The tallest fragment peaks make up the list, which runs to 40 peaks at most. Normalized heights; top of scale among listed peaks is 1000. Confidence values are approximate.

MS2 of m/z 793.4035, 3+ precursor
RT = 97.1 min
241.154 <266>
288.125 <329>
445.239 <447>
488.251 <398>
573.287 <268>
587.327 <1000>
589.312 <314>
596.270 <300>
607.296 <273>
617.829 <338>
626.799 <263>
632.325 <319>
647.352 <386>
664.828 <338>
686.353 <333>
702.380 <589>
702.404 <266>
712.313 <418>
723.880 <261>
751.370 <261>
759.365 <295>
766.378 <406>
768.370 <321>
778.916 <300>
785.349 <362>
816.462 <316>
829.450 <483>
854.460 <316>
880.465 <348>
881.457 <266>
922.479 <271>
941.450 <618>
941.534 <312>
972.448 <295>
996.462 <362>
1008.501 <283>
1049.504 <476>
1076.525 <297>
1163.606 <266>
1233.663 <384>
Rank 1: C(+71.04)SLLVLENELNAELGLSGASM(+15.99)K, probability 90%
Formula: C100H172N26O36S2
Monoisotopic mass: 2377.1869 Da
Bonds covered: 6 of 21
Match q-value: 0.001
From protein: Apolipoprotein B-100 (APOB, P04114)
Protein's organism: Homo sapiens
Peak labels:
596.27,y6
766.38,y8 +GL
1008.50,y10 +EL
488.25,b4
587.33,b5 +V
829.45,b7 +LE
445.24,y5-CH4SO
702.38,y8-CH4SO

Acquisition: The sample was taken from Homo sapiens. Enzymatic digestion was performed using trypsin. The mass spectrometer used for acquisition was timsTOF Pro.